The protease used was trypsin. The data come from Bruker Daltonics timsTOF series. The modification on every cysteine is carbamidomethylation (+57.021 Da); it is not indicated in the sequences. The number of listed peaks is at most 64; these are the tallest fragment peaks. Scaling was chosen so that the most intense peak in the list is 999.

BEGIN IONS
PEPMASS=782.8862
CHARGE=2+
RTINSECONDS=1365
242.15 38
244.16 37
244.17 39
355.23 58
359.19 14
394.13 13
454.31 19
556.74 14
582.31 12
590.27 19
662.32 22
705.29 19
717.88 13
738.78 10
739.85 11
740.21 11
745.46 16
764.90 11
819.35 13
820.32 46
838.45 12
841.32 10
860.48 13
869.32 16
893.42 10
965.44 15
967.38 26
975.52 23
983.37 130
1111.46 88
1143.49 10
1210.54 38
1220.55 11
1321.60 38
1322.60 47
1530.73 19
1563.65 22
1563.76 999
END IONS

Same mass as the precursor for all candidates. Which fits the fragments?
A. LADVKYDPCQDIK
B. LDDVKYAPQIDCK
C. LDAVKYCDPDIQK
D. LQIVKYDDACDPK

Answer: D, LQIVKYDDACDPK. For the b and y ions, the match counts are 0 for A, 0 for B, 1 for C and 16 for D.

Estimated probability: 99%
Fragment ions: b2+ at 242.15; y2+ at 244.16; b3+ at 355.23; y3+ at 359.19; b4+ at 454.31; y5+ at 590.27; y11++ at 662.32; y6+ at 705.29; b6+ at 745.46; y7+ at 820.32; b7+ at 860.48; b8+ at 975.52; y8+ at 983.37; y9+ at 1111.46; y10+ at 1210.54; b11+ at 1321.60; b11+ 13C at 1322.60